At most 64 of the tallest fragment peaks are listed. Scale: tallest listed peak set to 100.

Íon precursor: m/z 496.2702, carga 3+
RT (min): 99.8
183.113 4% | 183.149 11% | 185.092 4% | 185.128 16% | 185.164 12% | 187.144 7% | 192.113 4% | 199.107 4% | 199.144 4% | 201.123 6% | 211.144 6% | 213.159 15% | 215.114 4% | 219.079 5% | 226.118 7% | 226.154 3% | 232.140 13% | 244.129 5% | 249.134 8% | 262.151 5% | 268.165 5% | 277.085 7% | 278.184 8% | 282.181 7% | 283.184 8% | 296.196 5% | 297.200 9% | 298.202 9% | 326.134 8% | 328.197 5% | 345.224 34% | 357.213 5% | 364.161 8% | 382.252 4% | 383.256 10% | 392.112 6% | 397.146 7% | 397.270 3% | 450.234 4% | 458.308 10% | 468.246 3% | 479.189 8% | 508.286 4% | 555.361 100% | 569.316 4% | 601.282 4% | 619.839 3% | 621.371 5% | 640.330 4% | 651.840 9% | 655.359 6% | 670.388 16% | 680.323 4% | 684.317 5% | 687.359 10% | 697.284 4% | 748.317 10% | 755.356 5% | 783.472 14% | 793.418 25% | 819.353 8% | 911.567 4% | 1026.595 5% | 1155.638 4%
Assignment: LAM(ox)EDKLDPIIGR
Chance of being right: 99%
Mods: oxidation on M3 | Molecular formula: C64H111N17O21S | Bond coverage: 11 of 12 | Protein match: ATP-dependent Clp protease, ATP-binding subunit ClpC (clpC, Q8KFX9)
Peak assignments:
183.113 4% ? | 183.149 11% internal PI-CO | 185.092 4% ? | 185.128 16% b2 | 185.164 12% ? | 187.144 7% ? | 192.113 4% ? | 199.107 4% ? | 199.144 4% ? | 201.123 6% ? | 211.144 6% internal PI | 213.159 15% ? | 215.114 4% y2-NH3 | 219.079 5% internal AM(ox) | 226.118 7% ? | 226.154 3% ? | 232.140 13% y2 | 244.129 5% internal DK | 249.134 8% ? | 262.151 5% ? | 268.165 5% b3-CH4SO | 277.085 7% internal M(ox)E | 278.184 8% y5 2+ | 282.181 7% ? | 283.184 8% ? | 296.196 5% ? | 297.200 9% ? | 298.202 9% ? | 326.134 8% ? | 328.197 5% y3-NH3 | 345.224 34% y3 | 357.213 5% internal DKL | 364.161 8% ? | 382.252 4% ? | 383.256 10% ? | 392.112 6% internal M(ox)ED | 397.146 7% ? | 397.270 3% ? | 450.234 4% ? | 458.308 10% y4 | 468.246 3% ? | 479.189 8% ? | 508.286 4% ? | 555.361 100% y5 | 569.316 4% y10-H2O 2+ | 601.282 4% ? | 619.839 3% y11-CH4SO 2+ | 621.371 5% ? | 640.330 4% b6-CH4SO | 651.840 9% y11 2+ | 655.359 6% y12-CH4SO 2+ | 670.388 16% y6 | 680.323 4% ? | 684.317 5% ? | 687.359 10% y12 2+ | 697.284 4% ? | 748.317 10% ? | 755.356 5% ? | 783.472 14% y7 | 793.418 25% ? | 819.353 8% ? | 911.567 4% y8 | 1026.595 5% y9 | 1155.638 4% y10

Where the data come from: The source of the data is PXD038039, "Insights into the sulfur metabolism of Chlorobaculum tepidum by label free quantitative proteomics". The sample analysed here came from Chlorobaculum tepidum TLS. Sample conditions: material: whole cell lysate; time: 20 hours post incubation. Digested with trypsin. MS2 fragmentation method: HCD.